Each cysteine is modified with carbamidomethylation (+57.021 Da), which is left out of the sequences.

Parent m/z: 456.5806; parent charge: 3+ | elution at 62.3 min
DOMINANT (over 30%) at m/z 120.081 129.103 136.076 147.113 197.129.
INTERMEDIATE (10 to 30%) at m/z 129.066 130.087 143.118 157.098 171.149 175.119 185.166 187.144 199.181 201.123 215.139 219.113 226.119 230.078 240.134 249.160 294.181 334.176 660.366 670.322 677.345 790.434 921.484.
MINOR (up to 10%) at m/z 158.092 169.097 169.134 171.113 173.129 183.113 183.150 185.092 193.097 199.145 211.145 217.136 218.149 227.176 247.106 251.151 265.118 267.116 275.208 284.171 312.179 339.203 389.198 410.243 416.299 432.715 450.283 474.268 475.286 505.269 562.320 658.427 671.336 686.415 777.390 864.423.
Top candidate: IGLYMIDSAEKK - almost certain
Modified residues: none
Calculated monoisotopic mass: 1366.7166 Da
Error: +2.4 ppm
Intensity explained: 35%
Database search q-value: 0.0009
Ion assignments: Imm-Y 136.076, y(1)-H2O 129.103, y(1) 147.113, y(1)-NH3 130.087, internal GLY 334.176, y(6) 677.345, a(2) 143.118, y(7) 790.434, y(5) 562.320, y(2) 275.208, b(2) 171.113, y(4) 475.286

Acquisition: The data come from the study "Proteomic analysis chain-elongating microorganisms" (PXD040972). A chain-elongating enrichment culture dominated by Clostridium kluyveri was grown in batch bioreactors with ethanol as the only substrate (or with added acetate or butyrate) to test whether the catabolic stoichiometry shifts, for example to direct ethanol-to-hexanoate conversion. Whole-cell shotgun proteomics compared biomass from the inoculum with samples taken at the start of later metabolic phases of the ethanol-only batch, each injected in technical replicate. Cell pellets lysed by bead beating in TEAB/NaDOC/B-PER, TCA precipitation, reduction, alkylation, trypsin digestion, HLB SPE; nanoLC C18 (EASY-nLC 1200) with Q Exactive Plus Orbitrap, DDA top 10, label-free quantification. Digestion was done with trypsin. The method of fragmentation was HCD.